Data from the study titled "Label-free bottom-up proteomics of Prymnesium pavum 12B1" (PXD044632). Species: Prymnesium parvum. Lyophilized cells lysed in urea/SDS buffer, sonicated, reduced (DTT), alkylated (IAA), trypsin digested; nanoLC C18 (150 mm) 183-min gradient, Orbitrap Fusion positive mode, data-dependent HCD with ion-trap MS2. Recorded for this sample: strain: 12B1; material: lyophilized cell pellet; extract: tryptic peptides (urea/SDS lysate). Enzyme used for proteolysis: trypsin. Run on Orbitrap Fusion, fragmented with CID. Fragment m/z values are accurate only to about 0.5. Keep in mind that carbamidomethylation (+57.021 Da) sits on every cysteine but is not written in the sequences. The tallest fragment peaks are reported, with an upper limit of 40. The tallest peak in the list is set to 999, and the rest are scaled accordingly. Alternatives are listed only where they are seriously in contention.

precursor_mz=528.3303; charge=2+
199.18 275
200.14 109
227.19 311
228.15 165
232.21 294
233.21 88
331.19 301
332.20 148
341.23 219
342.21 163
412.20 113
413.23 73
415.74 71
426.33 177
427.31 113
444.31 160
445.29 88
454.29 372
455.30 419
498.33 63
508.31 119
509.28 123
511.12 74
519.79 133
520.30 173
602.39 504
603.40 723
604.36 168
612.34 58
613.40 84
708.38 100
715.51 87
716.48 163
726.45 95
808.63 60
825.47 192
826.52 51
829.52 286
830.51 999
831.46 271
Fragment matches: a2 199.18, b2 227.19, y2 232.21, y3 331.19, b3 341.23, y8++ 415.74, a4 or y4-H2O 426.33, y4 444.31, b4 454.29, b5-NH3 508.31, y6 602.39, b6 612.34, b7-NH3 708.38, y7 715.51, y8 829.52
Peptide matches:
1. IINIASIVGR (confident)
Modifications: none
Elemental formula: C47H86N14O13
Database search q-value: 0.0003
Taxon: Prymnesium parvum
Observed mass: 1054.646 Da